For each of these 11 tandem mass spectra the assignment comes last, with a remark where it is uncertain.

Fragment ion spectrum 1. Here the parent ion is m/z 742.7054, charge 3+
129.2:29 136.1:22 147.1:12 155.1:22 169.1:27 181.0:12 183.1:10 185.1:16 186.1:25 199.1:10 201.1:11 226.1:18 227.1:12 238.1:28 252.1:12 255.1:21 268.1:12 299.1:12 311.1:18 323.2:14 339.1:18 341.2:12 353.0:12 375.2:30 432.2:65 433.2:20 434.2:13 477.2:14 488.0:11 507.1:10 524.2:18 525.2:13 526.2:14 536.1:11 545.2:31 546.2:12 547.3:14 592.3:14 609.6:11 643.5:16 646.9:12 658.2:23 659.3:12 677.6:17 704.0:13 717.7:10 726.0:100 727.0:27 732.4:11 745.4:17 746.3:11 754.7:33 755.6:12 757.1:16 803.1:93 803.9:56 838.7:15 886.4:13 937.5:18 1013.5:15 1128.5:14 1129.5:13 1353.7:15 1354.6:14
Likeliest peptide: GQS(ph)PTAPGPPKDQGAVLLGPMK (98%)
PTMs: phosphorylation on S3; Explained intensity: 50%; Precursor neutral mass: 2225.094 Da; Residues the ladder does not order: G1-Q2, P4-T5, P10-K11, Q13-V16, P20-M21
Peak labels: 726.0 -> y14++; 803.1 -> y16++; 432.2 -> y4+; 754.7 -> y15++; 545.2 -> y5+; 375.2 -> y3+; 169.1 -> b2-NH3+; 186.1 -> b2+; 658.2 -> y6+; 255.1 -> b3-H3PO4+; 433.2 -> y4+ iso1; 937.5 -> y19++; 524.2 -> b6-H3PO4+; 677.6 -> y13++; 1013.5 -> y10+; 1353.7 -> y13+; 838.7 -> y17++; 1354.6 -> y13+ iso1; 1128.5 -> y11+; 659.3 -> y6+ iso1; 147.1 -> y1+; 546.2 -> y5+ iso1; 353.0 -> b3+

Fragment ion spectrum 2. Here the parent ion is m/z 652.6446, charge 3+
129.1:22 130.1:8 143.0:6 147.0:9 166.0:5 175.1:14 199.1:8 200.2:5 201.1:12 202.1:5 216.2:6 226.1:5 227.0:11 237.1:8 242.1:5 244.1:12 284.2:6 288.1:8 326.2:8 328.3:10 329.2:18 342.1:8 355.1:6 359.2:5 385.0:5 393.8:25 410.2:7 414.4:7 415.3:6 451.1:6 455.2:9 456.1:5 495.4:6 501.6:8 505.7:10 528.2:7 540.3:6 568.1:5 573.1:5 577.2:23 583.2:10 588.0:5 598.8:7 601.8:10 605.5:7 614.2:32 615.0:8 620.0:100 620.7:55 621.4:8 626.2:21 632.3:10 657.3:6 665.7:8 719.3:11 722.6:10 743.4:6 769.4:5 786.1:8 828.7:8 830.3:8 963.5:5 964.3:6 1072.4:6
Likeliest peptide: EREIQSITDESRGS(ph)IR (75%); alternatively EREIQSITDES(ph)RGSIR (25%)
Precursor neutral mass: 1954.912 Da
Peak labels (best match): 620.0 -> precursor-H3PO4+++; 393.8 -> y7-H3PO4++; 175.1 -> y1+; 722.6 -> y13-H3PO4++ or b12++; 455.2 -> y3+; 501.6 -> b13+++ or y9-H3PO4++; 288.1 -> y2+; 786.1 -> b14-H3PO4++; 665.7 -> y12-H3PO4++; 414.4 -> y4-H3PO4+; 528.2 -> b4+; 1072.4 -> b9+; 657.3 -> y6-H3PO4+; 743.4 -> b6+

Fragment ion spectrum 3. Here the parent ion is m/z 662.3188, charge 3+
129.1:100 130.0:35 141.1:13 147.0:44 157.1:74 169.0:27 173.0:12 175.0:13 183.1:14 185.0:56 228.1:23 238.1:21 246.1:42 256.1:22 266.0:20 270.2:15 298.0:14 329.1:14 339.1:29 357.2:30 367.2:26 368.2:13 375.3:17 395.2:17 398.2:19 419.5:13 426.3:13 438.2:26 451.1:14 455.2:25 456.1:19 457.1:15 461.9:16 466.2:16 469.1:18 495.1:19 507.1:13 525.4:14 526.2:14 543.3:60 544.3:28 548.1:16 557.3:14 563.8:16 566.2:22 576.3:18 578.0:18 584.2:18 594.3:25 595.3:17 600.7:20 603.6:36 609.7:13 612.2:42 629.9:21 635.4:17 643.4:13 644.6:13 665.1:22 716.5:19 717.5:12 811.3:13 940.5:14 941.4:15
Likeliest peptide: SPATVKS(ph)PVEAKS(ph)PAEVK (90%); alternatively SPAT(ph)VKSPVEAKS(ph)PAEVK (5%)
PTMs: phosphorylation on S7 and phosphorylation on S13; Explained intensity: 49%; Precursor neutral mass: 1983.935 Da; Residues the ladder does not order: S1-P2, T4-E10, A11-S13, P14-A15
Peak labels (best match): 129.1 -> y1-H2O+; 157.1 -> a2+; 543.3 -> y5+; 185.0 -> b2+; 147.0 -> y1+; 246.1 -> y2+; 612.2 -> y6-H3PO4+; 357.2 -> b4+ or y3-H2O+; 339.1 -> b4-H2O+; 544.3 -> y5+ iso1; 438.2 -> b5-H2O+; 455.2 -> y8++; 228.1 -> a3+ or y2-H2O+; 256.1 -> b3+; 238.1 -> b3-H2O+; 716.5 -> y13-H3PO4++; 375.3 -> y3+; 940.5 -> y9-H3PO4+ or y17-H2O++; 526.2 -> y5-NH3+; 525.4 -> b11-H3PO4++; 329.1 -> a4+

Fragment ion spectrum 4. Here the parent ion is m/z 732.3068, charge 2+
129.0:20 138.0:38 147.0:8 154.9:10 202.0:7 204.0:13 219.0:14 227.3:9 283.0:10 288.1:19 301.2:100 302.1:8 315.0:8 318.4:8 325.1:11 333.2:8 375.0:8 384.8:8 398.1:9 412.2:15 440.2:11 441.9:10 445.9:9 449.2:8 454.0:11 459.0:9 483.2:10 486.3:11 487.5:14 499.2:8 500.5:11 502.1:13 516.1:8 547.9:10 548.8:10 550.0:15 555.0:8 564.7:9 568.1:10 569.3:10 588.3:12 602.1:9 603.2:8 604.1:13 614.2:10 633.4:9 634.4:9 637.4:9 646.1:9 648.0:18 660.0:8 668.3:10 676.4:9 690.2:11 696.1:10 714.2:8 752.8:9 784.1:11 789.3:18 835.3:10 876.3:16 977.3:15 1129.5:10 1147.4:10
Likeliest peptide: AM(ox)S(ph)TTSVSSSQPGK (85%); alternatively AM(ox)ST(ph)TSVSSSQPGK (15%)
PTMs: oxidation on M2 and phosphorylation on S3; Explained intensity: 43%; Precursor neutral mass: 1462.599 Da; Residues the ladder does not order: A1-M2, S3-T4, S10-Q11
Peak labels (best match): 301.2 -> y3+; 129.0 -> y1-H2O+; 288.1 -> b3-H3PO4+; 789.3 -> y8+; 648.0 -> y13-H3PO4++; 876.3 -> y9+; 412.2 -> y4-NH3+; 977.3 -> y10+; 219.0 -> b2+; 204.0 -> y2+; 588.3 -> b5+; 690.2 -> y7+; 283.0 -> y3-H2O+; 1147.4 -> y12-H3PO4+; 459.0 -> a4+; 676.4 -> b7-H3PO4+; 516.1 -> y5+; 147.0 -> y1+; 499.2 -> y5-NH3+; 202.0 -> b2-NH3+

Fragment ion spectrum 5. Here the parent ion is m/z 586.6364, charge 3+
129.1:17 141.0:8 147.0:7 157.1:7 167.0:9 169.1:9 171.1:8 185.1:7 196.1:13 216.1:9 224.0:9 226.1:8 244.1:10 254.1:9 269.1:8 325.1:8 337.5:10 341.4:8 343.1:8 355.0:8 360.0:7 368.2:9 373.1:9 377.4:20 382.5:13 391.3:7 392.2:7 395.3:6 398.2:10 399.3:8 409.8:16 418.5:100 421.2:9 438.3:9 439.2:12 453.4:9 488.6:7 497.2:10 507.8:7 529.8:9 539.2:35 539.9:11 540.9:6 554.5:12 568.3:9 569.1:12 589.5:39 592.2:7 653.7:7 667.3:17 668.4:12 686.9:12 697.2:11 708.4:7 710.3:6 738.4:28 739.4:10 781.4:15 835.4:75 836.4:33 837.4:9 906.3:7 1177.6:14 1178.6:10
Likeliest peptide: TS(ph)PSKPSSAPALRPGPK (80%); alternatively T(ph)SPSKPSSAPALRPGPK (15%)
Precursor neutral mass: 1756.887 Da
Peak labels (best match): 418.5 -> y8++; 835.4 -> y8+; 589.5 -> y12++; 836.4 -> y8+ iso1; 738.4 -> y7+; 129.1 -> y1-H2O+; 667.3 -> y6+; 1177.6 -> y12+; 697.2 -> y14++; 1178.6 -> y12+ iso1; 398.2 -> y4+; 497.2 -> y10++ or b11-H3PO4++; 739.4 -> y7+ iso1; 244.1 -> y2+; 269.1 -> b2+; 171.1 -> b2-H3PO4+; 226.1 -> y2-H2O+; 906.3 -> b9-NH3+; 147.0 -> y1+

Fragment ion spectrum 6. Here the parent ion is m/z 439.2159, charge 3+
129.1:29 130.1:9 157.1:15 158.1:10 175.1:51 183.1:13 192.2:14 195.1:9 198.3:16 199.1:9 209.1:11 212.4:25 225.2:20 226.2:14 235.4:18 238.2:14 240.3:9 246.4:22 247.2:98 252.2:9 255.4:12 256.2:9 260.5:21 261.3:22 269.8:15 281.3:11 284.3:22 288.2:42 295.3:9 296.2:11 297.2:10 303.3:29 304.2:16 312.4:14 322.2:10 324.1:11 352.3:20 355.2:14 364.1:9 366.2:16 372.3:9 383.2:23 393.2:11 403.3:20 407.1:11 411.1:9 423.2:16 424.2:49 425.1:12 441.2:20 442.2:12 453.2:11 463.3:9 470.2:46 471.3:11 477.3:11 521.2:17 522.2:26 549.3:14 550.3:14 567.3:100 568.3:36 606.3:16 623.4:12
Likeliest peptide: QSRS(ph)PLPSHAR (98%)
PTMs: phosphorylation on S4; Explained intensity: 29%; Precursor neutral mass: 1314.626 Da; Residues the ladder does not order: Q1-R3, S4-L6, H9-A10
Peak labels: 567.3 -> y5+; 175.1 -> y1+; 424.2 -> b7++; 470.2 -> y4+; 568.3 -> y5+ iso1; 383.2 -> y3+; 284.3 -> y5++; 441.2 -> b4-H3PO4+; 471.3 -> y4+ iso1; 372.3 -> b3+

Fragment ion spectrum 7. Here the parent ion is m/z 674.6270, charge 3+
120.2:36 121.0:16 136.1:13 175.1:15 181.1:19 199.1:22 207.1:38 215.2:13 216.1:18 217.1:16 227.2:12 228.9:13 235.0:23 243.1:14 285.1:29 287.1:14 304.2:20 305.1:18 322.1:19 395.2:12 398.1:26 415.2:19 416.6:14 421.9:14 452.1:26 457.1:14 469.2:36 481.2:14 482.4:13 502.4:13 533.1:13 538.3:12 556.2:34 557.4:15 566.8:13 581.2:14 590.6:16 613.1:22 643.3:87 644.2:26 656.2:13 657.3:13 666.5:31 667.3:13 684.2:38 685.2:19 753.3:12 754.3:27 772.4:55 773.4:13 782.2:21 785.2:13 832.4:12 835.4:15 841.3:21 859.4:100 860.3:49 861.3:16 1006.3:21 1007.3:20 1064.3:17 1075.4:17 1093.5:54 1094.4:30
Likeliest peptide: SQS(ph)LTNAFSFSESSFFR (70%); alternatively SQSLT(ph)NAFSFSESSFFR (20%); alternatively SQSLTNAFS(ph)FSESSFFR (10%)
Precursor neutral mass: 2020.859 Da
Peak labels (best match): 859.4 -> y7+; 643.3 -> y5+; 772.4 -> y6+; 1093.5 -> y9+; 860.3 -> y7+ iso1; 684.2 -> b7-H3PO4+; 120.2 -> imm F; 469.2 -> y3+; 556.2 -> y4+; 1094.4 -> y9+ iso1; 285.1 -> b3-H3PO4+; 754.3 -> a7+ or y6-H2O+; 398.1 -> b4-H3PO4+; 644.2 -> y5+ iso1; 199.1 -> b2-NH3+; 782.2 -> b7+; 1006.3 -> y8+; 841.3 -> y7-H2O+; 304.2 -> y2-H2O+; 322.1 -> y2+ or y5++; 685.2 -> b7-H3PO4+ iso1; 216.1 -> b2+; 175.1 -> y1+; 557.4 -> y4+ iso1; 656.2 -> y11++; 533.1 -> b10-H3PO4++; 773.4 -> y6+ iso1; 538.3 -> y4-H2O+ or y9-H2O++

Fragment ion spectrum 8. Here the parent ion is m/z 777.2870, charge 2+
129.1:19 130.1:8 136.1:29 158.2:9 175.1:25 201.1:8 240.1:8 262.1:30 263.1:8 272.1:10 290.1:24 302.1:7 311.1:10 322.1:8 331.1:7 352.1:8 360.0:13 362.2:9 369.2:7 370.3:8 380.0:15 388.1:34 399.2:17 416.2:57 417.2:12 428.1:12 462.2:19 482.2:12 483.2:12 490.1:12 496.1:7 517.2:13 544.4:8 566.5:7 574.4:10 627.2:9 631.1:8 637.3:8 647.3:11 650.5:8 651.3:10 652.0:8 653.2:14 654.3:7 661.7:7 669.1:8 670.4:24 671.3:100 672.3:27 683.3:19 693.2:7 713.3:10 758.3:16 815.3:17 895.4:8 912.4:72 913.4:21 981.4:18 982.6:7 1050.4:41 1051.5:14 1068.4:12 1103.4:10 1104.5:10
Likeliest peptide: S(ph)GYSS(ph)PGSPGTPGSR (75%); alternatively S(ph)GYS(ph)SPGSPGTPGSR (10%); alternatively SGY(ph)SS(ph)PGSPGTPGSR (10%)
Precursor neutral mass: 1552.559 Da
Peak labels (best match): 671.3 -> y7+; 912.4 -> y10+; 416.2 -> y4+; 388.1 -> b3+; 262.1 -> y2+; 136.1 -> imm Y; 672.3 -> y7+ iso1; 175.1 -> y1+; 290.1 -> b3-H3PO4+; 913.4 -> y10+ iso1; 981.4 -> y11-H3PO4+; 399.2 -> y4-NH3+ or y9-H2O++; 815.3 -> y9+; 758.3 -> y8+; 517.2 -> y5+; 360.0 -> a3+; 1068.4 -> y12-H3PO4+; 417.2 -> y4+ iso1; 158.2 -> y1-NH3+; 895.4 -> y10-NH3+; 302.1 -> y3-NH3+

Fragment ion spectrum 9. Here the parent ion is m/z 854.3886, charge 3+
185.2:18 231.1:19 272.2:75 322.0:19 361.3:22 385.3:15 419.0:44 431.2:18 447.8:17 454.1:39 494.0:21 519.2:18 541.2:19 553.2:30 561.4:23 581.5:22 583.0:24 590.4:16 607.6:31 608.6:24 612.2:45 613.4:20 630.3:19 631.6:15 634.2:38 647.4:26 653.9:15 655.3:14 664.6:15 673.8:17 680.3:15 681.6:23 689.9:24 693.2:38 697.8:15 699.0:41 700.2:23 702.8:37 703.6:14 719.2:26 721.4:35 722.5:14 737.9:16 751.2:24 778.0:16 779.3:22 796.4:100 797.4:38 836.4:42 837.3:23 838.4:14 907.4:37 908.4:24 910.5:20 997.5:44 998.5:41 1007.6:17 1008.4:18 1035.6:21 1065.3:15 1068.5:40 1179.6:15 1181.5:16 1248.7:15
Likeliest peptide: no confident match
Precursor neutral mass: 2560.144 Da

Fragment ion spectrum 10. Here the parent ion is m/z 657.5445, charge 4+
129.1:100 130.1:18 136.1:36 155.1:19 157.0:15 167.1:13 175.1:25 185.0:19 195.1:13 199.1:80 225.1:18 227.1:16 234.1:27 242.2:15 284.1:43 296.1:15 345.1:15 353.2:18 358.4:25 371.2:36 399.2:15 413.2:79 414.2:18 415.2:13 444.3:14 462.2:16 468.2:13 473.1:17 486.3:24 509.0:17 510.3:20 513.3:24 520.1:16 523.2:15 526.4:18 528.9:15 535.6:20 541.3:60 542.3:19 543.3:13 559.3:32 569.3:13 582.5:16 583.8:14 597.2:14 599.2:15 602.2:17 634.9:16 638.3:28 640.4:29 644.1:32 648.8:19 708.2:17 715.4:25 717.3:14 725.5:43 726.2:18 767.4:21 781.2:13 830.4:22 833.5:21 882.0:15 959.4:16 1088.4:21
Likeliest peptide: LLKPGEEPSEYT(ph)DEEDTKDHSK (80%); alternatively LLKPGEEPS(ph)EYTDEEDTKDHSK (15%)
Precursor neutral mass: 2626.149 Da
Peak labels (best match): 129.1 -> y1-H2O+; 199.1 -> a2+; 725.5 -> y12-H3PO4++; 371.2 -> y3+; 136.1 -> imm Y; 644.1 -> y11-H3PO4++; 234.1 -> y2+; 358.4 -> y6++; 715.4 -> y6+; 486.3 -> y4+; 830.4 -> y7+; 767.4 -> b7+; 833.5 -> y14-H3PO4++; 1088.4 -> y9+; 602.2 -> y10++; 959.4 -> y8+; 227.1 -> b2+; 468.2 -> y4-H2O+

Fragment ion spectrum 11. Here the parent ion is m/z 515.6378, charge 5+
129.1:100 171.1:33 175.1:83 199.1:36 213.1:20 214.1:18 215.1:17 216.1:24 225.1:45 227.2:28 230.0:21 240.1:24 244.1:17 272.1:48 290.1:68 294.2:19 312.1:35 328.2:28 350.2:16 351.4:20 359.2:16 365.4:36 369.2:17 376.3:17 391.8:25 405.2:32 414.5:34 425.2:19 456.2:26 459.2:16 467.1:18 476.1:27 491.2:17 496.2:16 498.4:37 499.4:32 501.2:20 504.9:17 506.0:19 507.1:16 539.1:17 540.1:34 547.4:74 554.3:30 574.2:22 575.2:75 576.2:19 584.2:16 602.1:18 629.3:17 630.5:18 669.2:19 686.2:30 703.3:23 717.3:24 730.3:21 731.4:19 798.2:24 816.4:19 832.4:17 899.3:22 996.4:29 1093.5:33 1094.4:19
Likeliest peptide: SHS(ph)PTHTPTPETKPPTEDELHR (80%); alternatively SHSPTHTPTPET(ph)KPPTEDELHR (5%); alternatively SHSPTHTPT(ph)PETKPPTEDELHR (5%)
Precursor neutral mass: 2573.153 Da
Peak labels (best match): 175.1 -> y1+; 547.4 -> y9++; 225.1 -> b2+; 312.1 -> y2+; 414.5 -> b7++ or b8-H3PO4++; 1093.5 -> y9+; 554.3 -> y4+; 996.4 -> y8+; 798.2 -> y6+; 717.3 -> y12-H2O++ or b19+++; 899.3 -> y7+; 730.3 -> b7-H3PO4+; 213.1 -> y3++; 425.2 -> y3+; 669.2 -> y5+; 294.2 -> y2-H2O+ or b3-H3PO4+; 1094.4 -> y9+ iso1; 629.3 -> b6-H3PO4+; 496.2 -> precursor-H3PO4^5

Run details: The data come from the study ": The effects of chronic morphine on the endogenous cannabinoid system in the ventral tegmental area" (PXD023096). The sample originates from Rattus norvegicus. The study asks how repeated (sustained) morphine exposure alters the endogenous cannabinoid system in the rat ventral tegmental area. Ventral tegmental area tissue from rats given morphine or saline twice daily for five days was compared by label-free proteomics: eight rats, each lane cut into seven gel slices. The instrument in this experiment was Orbitrap Fusion Lumos. The fragment scans are low resolution (about ±0.5 m/z).